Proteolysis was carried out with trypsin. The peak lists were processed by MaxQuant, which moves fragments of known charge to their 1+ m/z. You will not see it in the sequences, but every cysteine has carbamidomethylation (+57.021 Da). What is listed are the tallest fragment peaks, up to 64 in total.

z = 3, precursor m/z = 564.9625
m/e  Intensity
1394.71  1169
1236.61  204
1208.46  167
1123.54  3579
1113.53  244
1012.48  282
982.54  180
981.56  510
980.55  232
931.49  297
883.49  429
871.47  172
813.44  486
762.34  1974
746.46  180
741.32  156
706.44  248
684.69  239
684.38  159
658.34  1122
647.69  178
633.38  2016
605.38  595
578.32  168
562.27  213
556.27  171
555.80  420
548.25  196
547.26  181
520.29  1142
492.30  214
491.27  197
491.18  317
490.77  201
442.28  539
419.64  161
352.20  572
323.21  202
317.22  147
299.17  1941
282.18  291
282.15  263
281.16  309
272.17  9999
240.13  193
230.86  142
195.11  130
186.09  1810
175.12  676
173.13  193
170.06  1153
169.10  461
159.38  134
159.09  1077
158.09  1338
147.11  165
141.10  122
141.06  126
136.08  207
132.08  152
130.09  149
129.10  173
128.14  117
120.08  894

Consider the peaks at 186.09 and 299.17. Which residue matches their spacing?
Delta = 113.08; match: leucine or isoleucine (L/I) (residue mass 113.08).

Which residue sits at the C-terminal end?
Arginine (R).

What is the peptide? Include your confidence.
NALPALTHLPYDDPR
Posterior probability: 99%

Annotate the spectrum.
136.08 (Imm-Y) | 141.10 (internal PA-CO) | 158.09 (a2) | 169.10 (internal PA) | 175.12 (y1) | 186.09 (b2) | 272.17 (y2) | 281.16 (b3-H2O) | 282.15 (b3-NH3) | 282.18 (internal ALP) | 299.17 (b3) | 352.20 (internal LTH) | 491.18 (internal PYDD) | 520.29 (internal PALTH) | 633.38 (internal PALTHL) | 762.34 (y6) | 1012.48 (y8) | 1113.53 (y9) | 1394.71 (y12)

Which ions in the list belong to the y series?
y1, y2, y6, y8, y9 and y12.

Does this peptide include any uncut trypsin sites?
None.

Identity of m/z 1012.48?
It is y8 at m/z 1012.48: the last 8 residues (HLPYDDPR), charge 1+.

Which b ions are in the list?
b2 and b3.